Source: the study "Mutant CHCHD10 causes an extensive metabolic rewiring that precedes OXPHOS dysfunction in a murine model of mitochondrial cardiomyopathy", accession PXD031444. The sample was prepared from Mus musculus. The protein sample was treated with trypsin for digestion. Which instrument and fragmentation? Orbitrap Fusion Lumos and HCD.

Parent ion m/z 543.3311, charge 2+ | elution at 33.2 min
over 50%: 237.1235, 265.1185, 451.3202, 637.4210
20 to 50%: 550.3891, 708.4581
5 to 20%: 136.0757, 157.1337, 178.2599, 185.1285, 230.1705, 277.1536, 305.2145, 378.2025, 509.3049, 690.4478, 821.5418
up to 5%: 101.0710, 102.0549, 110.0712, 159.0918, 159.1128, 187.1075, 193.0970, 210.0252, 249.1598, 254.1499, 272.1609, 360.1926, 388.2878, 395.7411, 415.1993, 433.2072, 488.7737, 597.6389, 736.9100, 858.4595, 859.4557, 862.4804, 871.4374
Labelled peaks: y1 +K(tmtpro) = 451.32, y2 +V = 550.39, y3 +S = 637.42, y4 +A = 708.46, y5 +L = 821.54, b2 +TY = 265.12, b3 +L = 378.20, y4-H2O = 690.45, b3-H2O = 360.19, a2 = 237.12, int LA-CO = 157.13, int SV-CO = 159.11, int LA = 185.13, int SV = 187.11, int YL-CO = 249.16, int LAS-H2O = 254.15, int LAS = 272.16, int YL = 277.15, Imm-Y = 136.08, tag ion = 305.21
Peptide matches:
* TYLASVK(tmtpro)	near certain
Elemental formula: C44[13C]7H85N9[15N]2O14 | Calculated monoisotopic mass: 1084.6453 Da | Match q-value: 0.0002 | From protein: Myc box-dependent-interacting protein 1 (Bin1, O08539) | Residues: 67-73 | Precursor neutral mass: 1084.648 Da